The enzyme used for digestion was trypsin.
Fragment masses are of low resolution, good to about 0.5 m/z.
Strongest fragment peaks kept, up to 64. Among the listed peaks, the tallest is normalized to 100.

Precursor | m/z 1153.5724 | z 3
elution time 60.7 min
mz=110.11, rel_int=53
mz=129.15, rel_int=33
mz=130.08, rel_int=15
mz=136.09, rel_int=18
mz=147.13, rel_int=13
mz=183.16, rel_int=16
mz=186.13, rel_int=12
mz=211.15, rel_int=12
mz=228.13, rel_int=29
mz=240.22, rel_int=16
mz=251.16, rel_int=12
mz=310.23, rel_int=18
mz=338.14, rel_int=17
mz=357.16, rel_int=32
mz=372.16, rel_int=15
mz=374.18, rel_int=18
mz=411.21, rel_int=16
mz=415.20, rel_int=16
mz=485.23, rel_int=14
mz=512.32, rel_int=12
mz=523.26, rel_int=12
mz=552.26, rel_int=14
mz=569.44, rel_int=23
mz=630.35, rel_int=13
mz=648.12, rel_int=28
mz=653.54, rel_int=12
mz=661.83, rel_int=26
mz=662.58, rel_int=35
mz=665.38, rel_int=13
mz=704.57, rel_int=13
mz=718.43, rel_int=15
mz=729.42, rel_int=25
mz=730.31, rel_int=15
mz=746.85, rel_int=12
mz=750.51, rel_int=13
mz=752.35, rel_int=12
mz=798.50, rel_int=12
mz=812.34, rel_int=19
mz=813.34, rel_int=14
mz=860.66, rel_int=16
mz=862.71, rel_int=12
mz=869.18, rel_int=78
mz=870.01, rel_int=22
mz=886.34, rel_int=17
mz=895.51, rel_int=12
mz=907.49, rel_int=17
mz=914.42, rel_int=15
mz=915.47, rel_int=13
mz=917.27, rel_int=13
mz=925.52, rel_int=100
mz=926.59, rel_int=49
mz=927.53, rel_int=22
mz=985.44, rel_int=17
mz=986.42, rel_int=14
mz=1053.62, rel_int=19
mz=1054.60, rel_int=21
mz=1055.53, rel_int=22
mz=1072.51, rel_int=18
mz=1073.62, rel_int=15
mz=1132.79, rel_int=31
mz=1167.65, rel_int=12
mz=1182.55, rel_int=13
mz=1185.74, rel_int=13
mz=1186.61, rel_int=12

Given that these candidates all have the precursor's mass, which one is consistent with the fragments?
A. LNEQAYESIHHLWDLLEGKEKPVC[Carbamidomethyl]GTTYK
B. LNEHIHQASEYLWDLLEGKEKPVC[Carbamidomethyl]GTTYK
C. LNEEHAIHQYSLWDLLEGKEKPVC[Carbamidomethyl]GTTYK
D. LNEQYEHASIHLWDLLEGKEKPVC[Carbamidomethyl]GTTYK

Answer D: LNEQYEHASIHLWDLLEGKEKPVC[Carbamidomethyl]GTTYK. Matched ions (b and y): 17 for A, 15 for B, 16 for C and 21 for D.

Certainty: 0.99
Peak identities: imm. H at 110.11; y1-H2O+ at 129.15; imm. Y at 136.09; y1+ at 147.13; b2-NH3+ at 211.15; b2+ at 228.13; y2+ at 310.23; b3+ at 357.16; y3+ at 411.21; b4+ at 485.23; y4+ at 512.32; y5-NH3+ at 552.26; b5-H2O+ at 630.35; b11++ at 661.83; b12++ at 718.43; y6+ at 729.42; y6+ M+1 at 730.31; b14++ at 869.18; y8-H2O+ at 907.49; b7+ at 914.42; y8+ at 925.52; y8+ M+1 at 926.59; b8+ at 985.44; b8+ M+1 at 986.42; y9+ at 1053.62; b9-NH3+ at 1055.53; b9+ at 1072.51; b9+ M+1 at 1073.62; b10-H2O+ at 1167.65; y10+ at 1182.55